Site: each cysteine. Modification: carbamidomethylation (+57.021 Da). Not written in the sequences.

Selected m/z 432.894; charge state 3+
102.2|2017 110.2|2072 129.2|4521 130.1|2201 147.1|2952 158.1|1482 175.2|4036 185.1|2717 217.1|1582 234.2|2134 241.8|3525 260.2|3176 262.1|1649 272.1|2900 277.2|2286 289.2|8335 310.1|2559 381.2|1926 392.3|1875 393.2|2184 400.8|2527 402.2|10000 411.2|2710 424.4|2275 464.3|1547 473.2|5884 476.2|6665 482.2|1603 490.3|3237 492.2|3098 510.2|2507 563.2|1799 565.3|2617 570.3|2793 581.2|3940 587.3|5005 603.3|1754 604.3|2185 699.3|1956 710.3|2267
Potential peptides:
1. TAHTVAENALNR (confident)
Modified residues: none; Theoretical neutral mass: 1295.6582 Da; Share of listed intensity explained: 54%; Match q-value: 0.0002; From protein: Uncharacterized protein (SPN3US_0115, G5DEK8); Position in protein: 21-32; Residues whose order the peaks leave open: T1-H3
Peak annotations:
102.2|2017 [?] 110.2|2072 [immonium H] 129.2|4521 [?] 130.1|2201 [?] 147.1|2952 [?] 158.1|1482 [?] 175.2|4036 [y1] 185.1|2717 [?] 217.1|1582 [?] 234.2|2134 [?] 241.8|3525 [?] 260.2|3176 [?] 262.1|1649 [?] 272.1|2900 [y2-17] 277.2|2286 [?] 289.2|8335 [y2] 310.1|2559 [b3] 381.2|1926 [?] 392.3|1875 [?] 393.2|2184 [b4-18] 400.8|2527 [?] 402.2|10000 [y3] 411.2|2710 [b4] 424.4|2275 [?] 464.3|1547 [?] 473.2|5884 [y4] 476.2|6665 [?] 482.2|1603 [a5] 490.3|3237 [?] 492.2|3098 [b5-18] 510.2|2507 [b5] 563.2|1799 [y10(2+) or b6-18] 565.3|2617 [?] 570.3|2793 [y5-17] 581.2|3940 [b6] 587.3|5005 [y5] 603.3|1754 [?] 604.3|2185 [?] 699.3|1956 [y6-17] 710.3|2267 [b7]

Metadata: The biological source of the sample is Salmonella phage SPN3US. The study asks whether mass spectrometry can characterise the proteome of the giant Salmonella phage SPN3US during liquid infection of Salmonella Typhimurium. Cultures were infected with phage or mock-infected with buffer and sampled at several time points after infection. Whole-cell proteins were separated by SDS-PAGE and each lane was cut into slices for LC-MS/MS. Sample details: material: cells; medium: M9CA medium with glucose. Digestion: trypsin. Instrument = Orbitrap Fusion Lumos. Fragment masses are of low resolution, good to about 0.5 m/z.